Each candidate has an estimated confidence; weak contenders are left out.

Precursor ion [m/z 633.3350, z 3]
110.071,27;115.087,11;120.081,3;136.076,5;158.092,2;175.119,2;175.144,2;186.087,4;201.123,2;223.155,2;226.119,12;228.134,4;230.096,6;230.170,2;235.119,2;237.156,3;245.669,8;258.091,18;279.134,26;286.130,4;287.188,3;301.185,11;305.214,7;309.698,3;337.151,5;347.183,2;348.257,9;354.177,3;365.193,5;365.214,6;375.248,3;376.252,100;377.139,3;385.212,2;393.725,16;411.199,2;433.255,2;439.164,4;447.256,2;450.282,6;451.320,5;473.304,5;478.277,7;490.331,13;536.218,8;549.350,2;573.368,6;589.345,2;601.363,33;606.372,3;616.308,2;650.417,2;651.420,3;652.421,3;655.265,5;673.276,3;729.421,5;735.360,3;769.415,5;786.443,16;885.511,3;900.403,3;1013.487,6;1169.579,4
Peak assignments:
279.134: y(2) +PY
439.164: y(3) +C(cam)
536.218: y(4) +P
673.276: y(5) +H
900.403: y(7) +NL
1013.487: y(8) +L
1169.579: y(10) +GV
376.252: b(1) +(tmtpro)-A
473.304: b(2) +P
601.363: b(3) +Q
729.421: b(4) +Q
786.443: b(5) +G
885.511: b(6) +V
769.415: b(5)-NH3
348.257: a(1)
573.368: a(3)
158.092: internal-QG-CO
186.087: internal-QG
226.119: internal-PQ
228.134: internal-LN
230.096: internal-PC(cam)-CO
235.119: internal-HP
258.091: internal-PC(cam)
354.177: internal-PQQ
365.193: internal-NLH
411.199: internal-PQQG
478.277: internal-LNLH
110.071: H immonium
136.076: Y immonium
305.214: tag ion
Matches:
  (tmtpro)-APQQGVLNLHPC(cam)PY (99%)
Modified residues: a TMTpro tag on the N-terminus and carbamidomethylation on C12 | Chemical formula: C79[13C]7H133N21[15N]2O23S | Calculated monoisotopic mass: 1896.9841 Da | Matched intensity: 70% | Cleavages seen: 11 of 13 | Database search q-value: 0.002 | From protein: Laminin subunit alpha-5 (Lama5, Q61001) | Residues: 1139-1152 | Peptide ends: one end was not made by the enzyme | Residues the ladder does not order: N8-L9, P13-Y14

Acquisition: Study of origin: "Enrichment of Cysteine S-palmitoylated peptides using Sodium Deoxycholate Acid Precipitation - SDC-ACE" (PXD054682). Species listed for the study: Acyrthosiphon pisum and Mus musculus. Conditions of this sample: material: tissue membrane protein fraction (pooled TMT mix of six tissues); tmt channels: kidney, heart, brain, liver, brown adipose tissue, white adipose tissue (2 replicates each), tissue mixture; extract: SDC-ACE enriched de-palmitoylated peptides; method: TMTpro labelling, high pH RP fractionation, Orbitrap Exploris 480, HCD; fraction: high pH fraction 05. The protease used was trypsin. Fragmentation | HCD.